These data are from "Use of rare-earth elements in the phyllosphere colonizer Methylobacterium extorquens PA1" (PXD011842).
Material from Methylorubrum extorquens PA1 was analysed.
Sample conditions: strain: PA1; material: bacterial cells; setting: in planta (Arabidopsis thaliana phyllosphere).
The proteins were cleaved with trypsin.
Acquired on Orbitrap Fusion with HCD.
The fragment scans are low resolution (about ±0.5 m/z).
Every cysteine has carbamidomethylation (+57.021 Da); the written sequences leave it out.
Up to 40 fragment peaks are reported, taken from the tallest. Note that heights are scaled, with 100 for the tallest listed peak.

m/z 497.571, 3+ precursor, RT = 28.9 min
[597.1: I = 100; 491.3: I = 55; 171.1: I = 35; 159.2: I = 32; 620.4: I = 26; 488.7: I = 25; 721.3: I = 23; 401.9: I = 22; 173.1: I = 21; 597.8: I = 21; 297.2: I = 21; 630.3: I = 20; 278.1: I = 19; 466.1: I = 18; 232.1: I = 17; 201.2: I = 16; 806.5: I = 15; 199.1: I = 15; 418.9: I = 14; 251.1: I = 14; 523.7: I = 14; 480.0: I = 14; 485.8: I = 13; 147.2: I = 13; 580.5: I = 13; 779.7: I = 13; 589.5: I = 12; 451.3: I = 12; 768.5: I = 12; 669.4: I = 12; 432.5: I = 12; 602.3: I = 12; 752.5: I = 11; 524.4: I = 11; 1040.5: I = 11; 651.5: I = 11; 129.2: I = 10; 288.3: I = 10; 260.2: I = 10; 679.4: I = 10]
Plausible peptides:
1. AEIHSMTTEGGVMK 99%
Formula: C61H103N17O22S2 | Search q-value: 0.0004 | Protein match: DUF1775 domain-containing protein (KEC54_08050, A0AAX3WMQ2) | Protein positions: 259-272 | Taxon: Methylorubrum extorquens | Stretches of unproven order: A1-E2, S5-M6, G10-V12
Peak assignments:
y1-H2O 129.2
y1 147.2
a2 173.1
b2 201.2
y2-H2O 260.2
y2 278.1
b4 451.3
y5 491.3
y11-H2O²⁺ 580.5
y11²⁺ 589.5
y6-H2O 602.3
y6 620.4
b6 669.4
y7 721.3
y10 1040.5